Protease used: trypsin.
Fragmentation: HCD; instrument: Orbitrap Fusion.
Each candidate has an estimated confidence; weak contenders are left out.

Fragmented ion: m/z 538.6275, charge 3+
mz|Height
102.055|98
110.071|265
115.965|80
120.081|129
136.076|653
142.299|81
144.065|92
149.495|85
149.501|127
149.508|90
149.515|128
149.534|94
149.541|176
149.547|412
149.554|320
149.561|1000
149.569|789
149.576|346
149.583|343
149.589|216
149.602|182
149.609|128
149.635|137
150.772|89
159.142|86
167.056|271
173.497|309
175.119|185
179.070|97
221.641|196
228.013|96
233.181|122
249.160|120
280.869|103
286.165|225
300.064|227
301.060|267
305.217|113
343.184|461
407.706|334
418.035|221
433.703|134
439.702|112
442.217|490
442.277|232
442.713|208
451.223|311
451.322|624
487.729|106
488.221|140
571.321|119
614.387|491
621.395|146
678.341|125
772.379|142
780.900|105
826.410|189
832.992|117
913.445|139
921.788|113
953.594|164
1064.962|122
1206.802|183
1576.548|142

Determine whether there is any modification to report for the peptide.
Yes, namely a TMTpro tag on the N-terminus and a TMTpro tag on K8.

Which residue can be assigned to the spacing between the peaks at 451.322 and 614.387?
Gap of 163.065 observed, consistent with residue mass 163.063 for tyrosine (Y).

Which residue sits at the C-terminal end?
Lysine, symbol K.

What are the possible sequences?
(+304.21)-HENESVYK(+304.21)
Match probability: 90%
Runners-up: none in contention

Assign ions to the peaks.
immonium E = 102.055 | immonium H = 110.071 | immonium Y = 136.076 | b1++ = 221.641 | b2++ = 286.165 | whole tag = 305.217 | b3++ = 343.184 | b4++ = 407.706 | b5-H2O++ = 442.217 | b1 = 442.277 | b5-NH3++ = 442.713 | b5++ = 451.223 | y1 = 451.322 | b2 = 571.321 | y2 = 614.387

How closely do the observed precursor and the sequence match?
The mass error is -6.2 ppm, as the calculated m/z is 538.6308.

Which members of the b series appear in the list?
b1, b2, b3, b4 and b5.

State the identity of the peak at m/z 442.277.
Identity of m/z 442.277: b1 - the first residue (H), charge 1+.